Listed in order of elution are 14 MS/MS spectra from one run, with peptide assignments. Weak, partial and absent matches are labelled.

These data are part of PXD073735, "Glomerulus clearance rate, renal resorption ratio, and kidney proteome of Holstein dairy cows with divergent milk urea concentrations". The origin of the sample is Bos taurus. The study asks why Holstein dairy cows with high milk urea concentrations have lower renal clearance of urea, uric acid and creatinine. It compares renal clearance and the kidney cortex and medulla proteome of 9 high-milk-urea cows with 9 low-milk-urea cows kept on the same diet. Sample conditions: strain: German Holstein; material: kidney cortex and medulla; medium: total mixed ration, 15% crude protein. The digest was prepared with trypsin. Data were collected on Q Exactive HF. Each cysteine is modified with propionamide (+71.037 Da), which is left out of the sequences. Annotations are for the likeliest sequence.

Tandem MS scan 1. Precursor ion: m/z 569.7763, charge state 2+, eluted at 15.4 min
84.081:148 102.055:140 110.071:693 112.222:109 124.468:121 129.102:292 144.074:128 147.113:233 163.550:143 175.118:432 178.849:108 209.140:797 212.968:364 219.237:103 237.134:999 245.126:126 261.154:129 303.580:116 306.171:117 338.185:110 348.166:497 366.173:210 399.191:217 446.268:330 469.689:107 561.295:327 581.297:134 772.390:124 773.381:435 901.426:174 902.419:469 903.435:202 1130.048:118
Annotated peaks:
| m/z | ion |
|---|---|
| 175.118 | y(1) +R |
| 446.268 | y(4) +TAV |
| 561.295 | y(5) +N(deam) |
| 773.381 | y(7) +PD |
| 902.419 | y(8) +E |
| 237.134 | b(2) +HV |
| 366.173 | b(3) +E |
| 348.166 | b(3)-H2O |
| 209.140 | a(2) |
| 338.185 | a(3) |
| 102.055 | immonium E |
| 110.071 | immonium H |
Rank 1: HVEPDN(deam)TAVR (98%)
Modifications: deamidation on N6 | Cleavages seen: 5 of 9 | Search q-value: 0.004

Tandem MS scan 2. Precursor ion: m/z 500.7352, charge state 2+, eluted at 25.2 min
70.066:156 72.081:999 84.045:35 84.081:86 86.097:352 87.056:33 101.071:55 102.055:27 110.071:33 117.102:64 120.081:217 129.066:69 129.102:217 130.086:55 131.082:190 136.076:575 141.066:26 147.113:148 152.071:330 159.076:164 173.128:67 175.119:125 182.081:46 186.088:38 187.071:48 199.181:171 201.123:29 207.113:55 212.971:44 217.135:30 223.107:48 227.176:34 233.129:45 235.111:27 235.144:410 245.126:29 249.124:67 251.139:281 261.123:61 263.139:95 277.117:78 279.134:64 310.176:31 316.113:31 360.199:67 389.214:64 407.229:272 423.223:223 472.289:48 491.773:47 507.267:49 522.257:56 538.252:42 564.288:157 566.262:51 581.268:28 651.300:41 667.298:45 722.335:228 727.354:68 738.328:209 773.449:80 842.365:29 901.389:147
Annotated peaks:
| m/z | ion |
|---|---|
| 147.113 | y(1) +K |
| 310.176 | y(2) +Y |
| 423.223 | y(3) +P(ox) |
| 538.252 | y(4) +D |
| 667.298 | y(5) +E |
| 738.328 | y(6) +A |
| 901.389 | y(7) +Y |
| 263.139 | b(2) +VY |
| 129.102 | y(1)-H2O |
| 130.086 | y(1)-NH3 |
| 245.126 | b(2)-H2O |
| 235.144 | a(2) |
| 249.124 | internal P(ox)Y-CO |
| 277.117 | internal P(ox)Y |
| 316.113 | internal AED |
| 70.066 | immonium P |
| 72.081 | immonium V |
| 84.045 | immonium E-H2O |
| 84.081 | immonium K-NH3 |
| 102.055 | immonium E |
| 136.076 | immonium Y |
Rank 1: VYAEDP(ox)YK (60%)

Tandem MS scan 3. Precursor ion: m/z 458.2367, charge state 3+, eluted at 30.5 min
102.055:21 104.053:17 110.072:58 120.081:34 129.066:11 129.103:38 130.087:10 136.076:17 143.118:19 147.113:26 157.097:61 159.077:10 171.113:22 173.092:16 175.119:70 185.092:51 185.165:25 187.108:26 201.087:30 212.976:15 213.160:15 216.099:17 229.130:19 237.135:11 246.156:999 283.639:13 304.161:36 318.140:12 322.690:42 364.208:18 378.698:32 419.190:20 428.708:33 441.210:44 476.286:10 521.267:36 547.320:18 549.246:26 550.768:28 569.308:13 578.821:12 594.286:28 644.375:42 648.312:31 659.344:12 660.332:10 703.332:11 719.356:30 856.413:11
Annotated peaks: none made
Rank 1: unknown

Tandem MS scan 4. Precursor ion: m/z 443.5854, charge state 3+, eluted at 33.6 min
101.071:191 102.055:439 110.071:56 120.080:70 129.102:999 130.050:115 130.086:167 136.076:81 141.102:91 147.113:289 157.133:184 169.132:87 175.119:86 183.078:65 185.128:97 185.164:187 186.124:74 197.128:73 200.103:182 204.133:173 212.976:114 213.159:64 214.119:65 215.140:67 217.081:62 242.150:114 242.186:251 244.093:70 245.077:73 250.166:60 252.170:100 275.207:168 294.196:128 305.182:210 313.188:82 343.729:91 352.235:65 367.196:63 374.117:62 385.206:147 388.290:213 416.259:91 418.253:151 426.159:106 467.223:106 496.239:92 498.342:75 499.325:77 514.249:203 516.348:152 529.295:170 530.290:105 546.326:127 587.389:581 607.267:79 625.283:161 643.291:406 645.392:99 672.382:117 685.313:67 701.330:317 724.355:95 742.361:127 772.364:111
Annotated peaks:
| m/z | ion |
|---|---|
| 147.113 | y(1) +K |
| 275.207 | y(2) +K |
| 388.290 | y(3) +L |
| 516.348 | y(4) +Q |
| 587.389 | y(5) +A |
| 294.196 | y(5)²⁺ |
| 343.729 | y(6)²⁺ +V |
| 530.290 | y(9)²⁺ +DEE |
| 385.206 | b(3) +(fo)-LKD |
| 514.249 | b(4) +E |
| 643.291 | b(5) +E |
| 742.361 | b(6) +V |
| 129.102 | y(1)-H2O |
| 130.086 | y(1)-NH3 |
| 498.342 | y(4)-H2O |
| 499.325 | y(4)-NH3 |
| 250.166 | y(4)-NH3²⁺ |
| 252.170 | b(2)-H2O |
| 367.196 | b(3)-H2O |
| 496.239 | b(4)-H2O |
| 625.283 | b(5)-H2O |
| 724.355 | b(6)-H2O |
| 242.186 | a(2) |
| 313.188 | internal AQL |
| 374.117 | internal DEE |
| 101.071 | immonium Q |
| 102.055 | immonium E |
Rank 1: (fo)-LKDEEVAQLKK (90%)
Modifications: formylation on the N-terminus | Cleavages seen: 9 of 10 | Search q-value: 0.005

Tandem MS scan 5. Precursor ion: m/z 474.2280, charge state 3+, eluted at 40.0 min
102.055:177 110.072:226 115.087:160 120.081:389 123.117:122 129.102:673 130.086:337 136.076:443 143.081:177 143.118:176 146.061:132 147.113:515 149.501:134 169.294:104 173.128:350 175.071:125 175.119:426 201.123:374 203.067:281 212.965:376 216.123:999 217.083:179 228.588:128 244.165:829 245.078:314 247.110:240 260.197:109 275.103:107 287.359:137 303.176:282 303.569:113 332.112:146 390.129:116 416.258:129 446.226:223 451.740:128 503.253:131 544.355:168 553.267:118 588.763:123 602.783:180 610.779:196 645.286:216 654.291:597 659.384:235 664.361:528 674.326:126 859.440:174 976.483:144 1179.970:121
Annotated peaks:
| m/z | ion |
|---|---|
| 175.119 | y(1) +R |
| 303.176 | y(2) +Q |
| 416.258 | y(3) +I |
| 544.355 | y(4) +K |
| 659.384 | y(5) +D |
| 976.483 | y(7) +DW(ox) |
| 553.267 | y(8)²⁺ +E |
| 610.779 | y(9)²⁺ +D |
| 654.291 | y(10)²⁺ +S |
| 201.123 | b(2) +IS |
| 645.286 | y(10)-H2O²⁺ |
| 173.128 | a(2) |
| 102.055 | immonium E |
Rank 1: ISDEDW(ox)DKIQR (75%)

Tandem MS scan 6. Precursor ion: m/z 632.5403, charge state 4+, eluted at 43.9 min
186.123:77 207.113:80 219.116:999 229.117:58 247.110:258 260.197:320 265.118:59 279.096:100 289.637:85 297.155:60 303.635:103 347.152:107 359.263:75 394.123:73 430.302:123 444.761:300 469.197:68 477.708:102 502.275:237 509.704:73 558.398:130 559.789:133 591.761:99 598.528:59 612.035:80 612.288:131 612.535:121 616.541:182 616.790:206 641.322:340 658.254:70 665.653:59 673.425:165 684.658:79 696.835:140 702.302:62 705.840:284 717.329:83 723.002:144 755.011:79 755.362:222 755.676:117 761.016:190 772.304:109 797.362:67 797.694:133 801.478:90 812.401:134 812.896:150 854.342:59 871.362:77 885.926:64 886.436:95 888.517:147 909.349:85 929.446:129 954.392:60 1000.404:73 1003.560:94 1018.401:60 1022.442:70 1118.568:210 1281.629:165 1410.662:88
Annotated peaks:
| m/z | ion |
|---|---|
| 260.197 | y(2) +LK |
| 359.263 | y(3) +V |
| 430.302 | y(4) +A |
| 558.398 | y(5) +K |
| 673.425 | y(6) +D |
| 801.478 | y(7) +Q |
| 888.517 | y(8) +S |
| 444.761 | y(8)²⁺ |
| 502.275 | y(9)²⁺ +D |
| 1118.568 | y(10) +D |
| 559.789 | y(10)²⁺ |
| 1281.629 | y(11) +Y |
| 641.322 | y(11)²⁺ |
| 1410.662 | y(12) +E |
| 705.840 | y(12)²⁺ |
| 812.401 | y(14)²⁺ +NV |
| 885.926 | y(15)²⁺ +F |
| 929.446 | y(16)²⁺ +S |
| 665.653 | y(17)³⁺ +H |
| 684.658 | y(18)³⁺ +G |
| 723.002 | y(19)³⁺ +N(deam) |
| 761.016 | y(20)³⁺ +N |
| 247.110 | b(2) +M(ox)V |
| 1018.401 | b(9) |
| 509.704 | b(9)²⁺ |
| 696.835 | y(12)-H2O²⁺ |
| 297.155 | b(3)-CH4SO |
| 1000.404 | b(9)-H2O |
| 219.116 | a(2) |
| 616.541 | prec-CH4SO⁴⁺ |
| 229.117 | internal VE |
| 279.096 | internal YD |
| 394.123 | internal YDD |
| 616.790 | prec-CH4SO⁴⁺ 13C |
| 812.896 | y(14)²⁺ 13C |
Rank 1: M(ox)VNN(deam)GHSFNVEYDDSQDKAVLK (80%); else M(ox)VN(deam)NGHSFNVEYDDSQDKAVLK (15%)
Too few site-determining ions to place the modification firmly.

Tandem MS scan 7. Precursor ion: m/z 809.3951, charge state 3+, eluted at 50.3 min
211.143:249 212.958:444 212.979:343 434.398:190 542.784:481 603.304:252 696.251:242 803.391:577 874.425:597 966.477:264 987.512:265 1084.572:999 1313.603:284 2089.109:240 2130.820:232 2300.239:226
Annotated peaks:
| m/z | ion |
|---|---|
| 603.304 | y(5) |
| 803.391 | y(7) +AE |
| 874.425 | y(8) +A |
| 987.512 | y(9) +L |
| 1084.572 | y(10) +P |
| 542.784 | y(10)²⁺ |
| 211.143 | internal PL |
Rank 1: SAVAGDHVDLTTCPLAAEAQQEK as its M+1 isotope (60%)

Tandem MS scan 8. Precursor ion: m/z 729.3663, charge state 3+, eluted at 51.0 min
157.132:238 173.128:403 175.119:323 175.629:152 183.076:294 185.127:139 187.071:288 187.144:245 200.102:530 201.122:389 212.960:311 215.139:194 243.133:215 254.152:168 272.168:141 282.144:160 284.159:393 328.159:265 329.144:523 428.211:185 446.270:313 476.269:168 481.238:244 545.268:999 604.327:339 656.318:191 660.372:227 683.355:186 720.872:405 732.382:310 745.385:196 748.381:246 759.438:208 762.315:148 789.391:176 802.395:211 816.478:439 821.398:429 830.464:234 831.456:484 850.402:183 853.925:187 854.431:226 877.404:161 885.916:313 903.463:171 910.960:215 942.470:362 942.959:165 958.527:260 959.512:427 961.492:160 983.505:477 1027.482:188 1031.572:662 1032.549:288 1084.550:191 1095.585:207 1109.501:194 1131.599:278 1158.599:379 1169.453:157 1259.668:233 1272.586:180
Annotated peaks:
| m/z | ion |
|---|---|
| 175.119 | y(1) +R |
| 446.270 | y(4) +GLT |
| 660.372 | y(6) +VD |
| 759.438 | y(7) +V |
| 830.464 | y(8) +A |
| 958.527 | y(9) +Q |
| 1095.585 | y(10) +H |
| 683.355 | y(13)²⁺ +AAQ |
| 821.398 | y(15)²⁺ +M(ox)E |
| 885.916 | y(16)²⁺ +E |
| 942.470 | y(17)²⁺ +L |
| 201.122 | b(2) +LS |
| 853.925 | y(16)-CH4SO²⁺ |
| 877.404 | y(16)-NH3²⁺ |
| 1027.482 | y(19)-H2O²⁺ |
| 284.159 | b(3)-H2O |
| 173.128 | a(2) |
| 854.431 | y(16)-CH4SO²⁺ 13C |
Rank 1: LSTLEM(ox)EAAQHQAVVDGLTR as its M+1 isotope (99%)
Modifications: oxidation on M6 | Cleavages seen: 12 of 19 | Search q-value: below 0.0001

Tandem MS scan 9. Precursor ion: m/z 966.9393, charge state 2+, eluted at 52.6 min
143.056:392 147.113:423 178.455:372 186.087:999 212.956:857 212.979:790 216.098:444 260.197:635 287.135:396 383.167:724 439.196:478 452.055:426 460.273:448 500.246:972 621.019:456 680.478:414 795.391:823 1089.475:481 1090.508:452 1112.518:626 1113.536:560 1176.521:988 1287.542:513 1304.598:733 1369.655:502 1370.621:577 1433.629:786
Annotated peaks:
| m/z | ion |
|---|---|
| 147.113 | y(1) +K |
| 260.197 | y(2) +I |
| 460.273 | y(4) +AE |
| 795.391 | y(7) +TM(diox)A |
| 1176.521 | y(10) +SFM(ox) |
| 1304.598 | y(11) +Q |
| 1433.629 | y(12) +E |
| 186.087 | b(2) +NA |
| 287.135 | b(3) +T |
| 500.246 | b(5) +NV |
| 383.167 | b(4)-H2O |
| 216.098 | internal TN |
Rank 1: NATNVEQSFM(ox)TM(diox)AAEIK (85%)
Modifications: oxidation on M10 and dioxidation on M12 | Cleavages seen: 9 of 16 | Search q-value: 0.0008

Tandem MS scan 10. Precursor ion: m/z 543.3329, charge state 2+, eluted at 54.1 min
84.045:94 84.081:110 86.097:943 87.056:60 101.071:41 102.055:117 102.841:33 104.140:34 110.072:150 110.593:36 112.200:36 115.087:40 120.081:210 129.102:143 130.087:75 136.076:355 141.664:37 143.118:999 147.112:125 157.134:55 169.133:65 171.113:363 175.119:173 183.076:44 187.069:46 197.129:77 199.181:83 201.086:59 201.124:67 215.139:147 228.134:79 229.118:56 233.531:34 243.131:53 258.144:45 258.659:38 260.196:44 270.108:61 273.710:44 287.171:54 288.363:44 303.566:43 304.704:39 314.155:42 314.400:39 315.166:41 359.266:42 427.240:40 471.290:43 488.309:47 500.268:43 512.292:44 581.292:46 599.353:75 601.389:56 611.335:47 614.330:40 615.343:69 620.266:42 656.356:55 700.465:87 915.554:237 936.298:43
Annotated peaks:
| m/z | ion |
|---|---|
| 147.112 | y(1) +K |
| 260.196 | y(2) +I |
| 359.266 | y(3) +V |
| 488.309 | y(4) +E |
| 601.389 | y(5) +L |
| 700.465 | y(6) +V |
| 915.554 | y(9) +GSA |
| 171.113 | b(2) +AV |
| 228.134 | b(3) +G |
| 315.166 | b(4) +S |
| 129.102 | y(1)-H2O |
| 130.087 | y(1)-NH3 |
| 143.118 | a(2) |
| 287.171 | a(4) |
| 201.124 | internal EV-CO |
| 229.118 | internal EV |
| 258.144 | internal SAV |
| 84.045 | immonium E-H2O |
| 84.081 | immonium K-NH3 |
| 86.097 | immonium L/I |
| 102.055 | immonium E |
Rank 1: AVGSAVLEVIK (99%)
Modifications: none | Cleavages seen: 9 of 10 | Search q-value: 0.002 | Cleavage: one end was not made by the enzyme

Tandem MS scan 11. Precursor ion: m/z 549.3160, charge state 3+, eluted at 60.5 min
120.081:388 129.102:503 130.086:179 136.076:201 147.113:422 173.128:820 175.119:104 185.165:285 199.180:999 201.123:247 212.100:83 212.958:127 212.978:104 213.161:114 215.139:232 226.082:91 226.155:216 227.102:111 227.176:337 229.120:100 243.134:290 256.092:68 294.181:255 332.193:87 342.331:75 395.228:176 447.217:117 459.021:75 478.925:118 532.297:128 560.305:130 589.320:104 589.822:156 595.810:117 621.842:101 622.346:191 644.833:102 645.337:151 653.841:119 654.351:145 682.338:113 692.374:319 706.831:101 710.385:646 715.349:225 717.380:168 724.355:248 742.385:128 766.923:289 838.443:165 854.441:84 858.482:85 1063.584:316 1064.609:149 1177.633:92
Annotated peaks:
| m/z | ion |
|---|---|
| 147.113 | y(1) +K |
| 294.181 | y(2) +F |
| 395.228 | y(3) +T |
| 710.385 | y(5) +W(ox)L |
| 838.443 | y(6) +Q |
| 1063.584 | y(8) +PK |
| 532.297 | y(8)²⁺ |
| 1177.633 | y(9) +N |
| 589.320 | y(9)²⁺ |
| 653.841 | y(10)²⁺ +E |
| 766.923 | y(12)²⁺ +LI |
| 227.176 | b(2) +IL |
| 129.102 | y(1)-H2O |
| 130.086 | y(1)-NH3 |
| 692.374 | y(5)-H2O |
| 644.833 | y(10)-H2O²⁺ |
| 199.180 | a(2) |
| 212.100 | internal NP |
| 215.139 | internal LT |
| 226.155 | internal PK |
| 243.134 | internal IE |
| 120.081 | immonium F |
| 645.337 | y(10)-H2O²⁺ 13C |
Rank 1: ILIENPKQW(ox)LTFK (70%)

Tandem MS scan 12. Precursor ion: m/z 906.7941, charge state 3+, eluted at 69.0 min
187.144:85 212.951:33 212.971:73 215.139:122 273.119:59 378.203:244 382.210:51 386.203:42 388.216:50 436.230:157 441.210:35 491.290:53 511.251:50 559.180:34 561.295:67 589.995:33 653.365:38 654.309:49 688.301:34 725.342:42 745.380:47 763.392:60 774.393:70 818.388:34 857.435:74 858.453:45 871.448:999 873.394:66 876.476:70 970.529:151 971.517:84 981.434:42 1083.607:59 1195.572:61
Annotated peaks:
| m/z | ion |
|---|---|
| 561.295 | y(5) |
| 774.393 | y(8) +GGV |
| 871.448 | y(9) +P |
| 436.230 | y(9)²⁺ |
| 970.529 | y(10) +V |
| 1083.607 | y(11) +L |
| 215.139 | b(2) +TI |
| 378.203 | b(3) +Y |
| 491.290 | b(4) +I |
| 763.392 | b(7) +SGQ |
| 876.476 | b(8) +L |
| 1195.572 | b(11) +GM(ox)D |
| 745.380 | b(7)-H2O |
| 187.144 | a(2) |
| 273.119 | internal SGQ |
| 382.210 | internal PGGVA |
| 386.203 | internal ISGQ |
| 441.210 | internal PASGQ |
Rank 1: TIYISGQLGM(ox)DPASGQLVPGGVAE(me)EAK (20%); else TIYISGQLGM(ox)DPASGQLVPGGVAEE(me)AK (20%)
Too few site-determining ions to place the modification firmly.

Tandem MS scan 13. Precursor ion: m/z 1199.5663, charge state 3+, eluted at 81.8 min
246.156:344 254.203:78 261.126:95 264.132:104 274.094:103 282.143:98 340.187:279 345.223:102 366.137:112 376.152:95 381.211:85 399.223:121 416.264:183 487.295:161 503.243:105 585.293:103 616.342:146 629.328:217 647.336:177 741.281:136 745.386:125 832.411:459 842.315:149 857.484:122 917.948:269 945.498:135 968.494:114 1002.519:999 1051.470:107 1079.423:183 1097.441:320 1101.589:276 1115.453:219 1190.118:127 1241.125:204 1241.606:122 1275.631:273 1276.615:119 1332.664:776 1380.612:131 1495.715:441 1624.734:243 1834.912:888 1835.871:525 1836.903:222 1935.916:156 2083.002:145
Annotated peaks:
| m/z | ion |
|---|---|
| 246.156 | y(2) +AR |
| 345.223 | y(3) +V |
| 416.264 | y(4) +A |
| 487.295 | y(5) +A |
| 616.342 | y(6) +E |
| 745.386 | y(7) +E |
| 832.411 | y(8) +S |
| 945.498 | y(9) +L |
| 1002.519 | y(10) +G |
| 1101.589 | y(11) +V |
| 1275.631 | y(12) +C |
| 1332.664 | y(13) +G |
| 1495.715 | y(14) +Y |
| 1624.734 | y(15) +E |
| 1834.912 | y(17) +PL |
| 917.948 | y(17)²⁺ |
| 1935.916 | y(18) +T |
| 968.494 | y(18)²⁺ |
| 2083.002 | y(19) +F |
| 1241.125 | y(23)²⁺ |
| 842.315 | b(7) |
| 1115.453 | b(10) +SSV |
| 629.328 | y(12)-H2O²⁺ |
| 1097.441 | b(10)-H2O |
| 261.126 | internal LM(ox) |
| 340.187 | internal PLE |
| 376.152 | internal DLM(ox) |
| 399.223 | internal VPTT |
| 647.336 | internal PTTVFT |
Rank 1: TSDLM(ox)DYSSVPTTVFTPLEYGCVGLSEEAAVAR as its M+1 isotope (99%)
Modifications: oxidation on M5 | Cleavages seen: 19 of 32 | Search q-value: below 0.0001

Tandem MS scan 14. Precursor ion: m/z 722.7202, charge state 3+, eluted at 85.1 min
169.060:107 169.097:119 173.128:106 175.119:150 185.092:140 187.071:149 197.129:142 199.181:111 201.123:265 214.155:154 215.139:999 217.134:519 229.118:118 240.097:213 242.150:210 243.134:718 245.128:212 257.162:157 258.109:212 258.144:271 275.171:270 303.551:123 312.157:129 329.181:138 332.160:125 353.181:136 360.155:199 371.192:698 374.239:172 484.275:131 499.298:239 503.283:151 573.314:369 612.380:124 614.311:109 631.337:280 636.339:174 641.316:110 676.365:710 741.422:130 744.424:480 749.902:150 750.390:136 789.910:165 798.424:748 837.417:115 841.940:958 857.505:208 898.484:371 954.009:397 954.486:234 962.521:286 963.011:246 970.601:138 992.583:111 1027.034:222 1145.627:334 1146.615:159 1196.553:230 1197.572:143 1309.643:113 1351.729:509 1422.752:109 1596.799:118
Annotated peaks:
| m/z | ion |
|---|---|
| 275.171 | y(2) +QK |
| 374.239 | y(3) +V |
| 503.283 | y(4) +E |
| 631.337 | y(5) +Q |
| 744.424 | y(6) +L |
| 857.505 | y(7) +L |
| 970.601 | y(8) +L |
| 1351.729 | y(11) +PFD(na) |
| 676.365 | y(11)²⁺ |
| 749.902 | y(12)²⁺ +F |
| 798.424 | y(13)²⁺ +P |
| 841.940 | y(14)²⁺ +S |
| 898.484 | y(15)²⁺ +L |
| 962.521 | y(16)²⁺ +Q |
| 1027.034 | y(17)²⁺ +E |
| 243.134 | b(2) +IE |
| 371.192 | b(3) +Q |
| 484.275 | b(4) +L |
| 1196.553 | b(10) |
| 1309.643 | b(11) +L |
| 257.162 | y(2)-H2O |
| 258.144 | y(2)-NH3 |
| 614.311 | y(5)-NH3 |
| 789.910 | y(13)-NH3²⁺ |
| 954.009 | y(16)-NH3²⁺ |
| 353.181 | b(3)-H2O |
| 215.139 | a(2) |
| 173.128 | internal LS-CO |
| 185.092 | internal SP |
| 201.123 | internal LS |
| 214.155 | internal QL-CO |
| 217.134 | internal PF-CO |
| 229.118 | internal EV |
| 240.097 | internal EQ-H2O |
| 242.150 | internal QL |
| 245.128 | internal PF |
| 258.109 | internal EQ |
| 329.181 | internal QLS |
| 332.160 | internal SPF |
Rank 1: IEQLSPFPFDLLLQEVQK, carrying a sodium ion in place of a proton (+21.982 Da) at an undetermined site (90%)